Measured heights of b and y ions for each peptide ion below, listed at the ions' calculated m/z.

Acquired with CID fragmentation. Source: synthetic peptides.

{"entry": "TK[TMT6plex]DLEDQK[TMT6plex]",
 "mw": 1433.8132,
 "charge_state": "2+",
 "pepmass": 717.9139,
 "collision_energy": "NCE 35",
 "mz_values": [1059.552, 976.515, 931.493, 861.488, 816.466, 748.404, 687.424, 667.390, 619.361, 574.340, 530.280, 504.334, 488.761, 459.313, 376.276],
 "intensity_values": [6, 11, 100, 33, 11, 5, 10, 5, 14, 40, 2, 98, 4, 9, 7],
 "ion": ["b7", "y6", "b6", "y5", "b5", "y4", "b4", "y7++", "y3", "b3", "b7++", "y2", "y6++", "b2", "y1"]}

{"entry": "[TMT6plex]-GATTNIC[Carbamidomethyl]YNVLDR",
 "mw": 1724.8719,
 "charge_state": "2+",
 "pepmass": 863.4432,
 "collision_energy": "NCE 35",
 "mz_values": [1551.767, 1439.695, 1436.740, 1368.658, 1323.656, 1267.610, 1224.588, 1166.562, 1110.545, 1052.519, 947.482, 939.435, 787.451, 779.405, 720.351, 684.832, 674.367, 634.309, 616.341, 560.324, 502.298, 459.276, 403.230, 358.229, 290.146, 287.192],
 "intensity_values": [100, 9, 8, 20, 22, 19, 16, 19, 17, 17, 25, 28, 49, 12, 1, 4, 32, 5, 15, 9, 5, 33, 5, 13, 2, 5],
 "ion": ["b12", "y12", "b11", "y11", "b10", "y10", "b9", "y9", "b8", "y8", "b7", "y7", "b6", "y6", "y12++", "y11++", "b5", "y10++", "y5", "b4", "y4", "b3", "y3", "b2", "y2", "b1"]}

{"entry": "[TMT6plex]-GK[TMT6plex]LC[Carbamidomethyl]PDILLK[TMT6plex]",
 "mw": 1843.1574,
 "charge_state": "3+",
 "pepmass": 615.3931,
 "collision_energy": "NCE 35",
 "mz_values": [1129.644, 1087.638, 927.608, 830.555, 757.534, 734.952, 715.528, 678.410, 621.868, 602.444, 600.865, 565.326, 489.360, 459.286, 379.270, 376.276],
 "intensity_values": [1, 1, 11, 1, 1, 8, 27, 13, 10, 12, 1, 100, 13, 16, 3, 9],
 "ion": ["b6", "y7", "y6", "y5", "b3", "b9++", "y4", "b8++", "b7++", "y3", "y8++", "b6++", "y2", "b4++", "b3++", "y1"]}